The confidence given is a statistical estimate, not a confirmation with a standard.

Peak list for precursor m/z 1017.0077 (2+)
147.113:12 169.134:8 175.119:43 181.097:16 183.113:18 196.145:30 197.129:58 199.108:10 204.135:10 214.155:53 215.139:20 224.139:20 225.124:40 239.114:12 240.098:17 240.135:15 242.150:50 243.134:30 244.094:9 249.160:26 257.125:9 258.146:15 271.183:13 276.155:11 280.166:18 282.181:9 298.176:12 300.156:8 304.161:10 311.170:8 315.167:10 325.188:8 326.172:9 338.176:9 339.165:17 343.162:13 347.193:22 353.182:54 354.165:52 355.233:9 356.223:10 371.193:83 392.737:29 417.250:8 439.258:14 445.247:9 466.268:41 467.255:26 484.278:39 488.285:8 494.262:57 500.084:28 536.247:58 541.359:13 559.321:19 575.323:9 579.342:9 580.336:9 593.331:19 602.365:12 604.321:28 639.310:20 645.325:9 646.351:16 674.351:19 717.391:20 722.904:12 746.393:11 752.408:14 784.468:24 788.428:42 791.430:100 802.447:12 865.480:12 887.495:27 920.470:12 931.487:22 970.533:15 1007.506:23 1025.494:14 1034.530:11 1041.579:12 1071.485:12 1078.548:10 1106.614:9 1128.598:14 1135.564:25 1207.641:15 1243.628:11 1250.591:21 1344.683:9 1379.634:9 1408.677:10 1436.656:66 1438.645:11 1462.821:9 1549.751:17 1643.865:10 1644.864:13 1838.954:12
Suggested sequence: QIELIGEDGASEPTVFAEK (99%)
Modifications: none
Precursor mass error: +0.4 ppm
Explained intensity: 50%
Backbone bonds with an ion: 16 of 18
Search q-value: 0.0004
From protein: Extracellular ligand-binding receptor (MSMEI_2907, I7G843)
Position in protein: 93-111
Stretches of unproven order: Q1-I2, P13-T14
Ion assignments: 147.113 = y1; 181.097 = internal PT-H2O; 199.108 = internal PT; 214.155 = a2; 215.139 = internal IE-CO; 224.139 = b2-H2O; 225.124 = b2-NH3; 242.150 = b2; 243.134 = internal IE; 244.094 = internal DGA; 258.146 = y2-H2O; 276.155 = y2; 280.166 = internal PTV-H2O; 298.176 = internal PTV; 300.156 = internal IGE; 347.193 = y3; 353.182 = b3-H2O; 354.165 = b3-NH3; 371.193 = b3; 445.247 = internal PTVF; 466.268 = b4-H2O; 467.255 = b4-NH3; 484.278 = b4; 494.262 = y4; 575.323 = y5-H2O; 580.336 = b5-NH3; 593.331 = y5; 645.325 = internal PTVFAE; 791.430 = y7; 920.470 = y8; 1007.506 = y9; 1078.548 = y10; 1135.564 = y11; 1250.591 = y12; 1379.634 = y13; 1436.656 = y14; 1549.751 = y15

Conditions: Derived from Mycolicibacterium smegmatis MC2 155. The sample: strain: MC2155; treatment: anti-FLAG co-immunoprecipitation. Enzyme: trypsin. The data come from Q Exactive.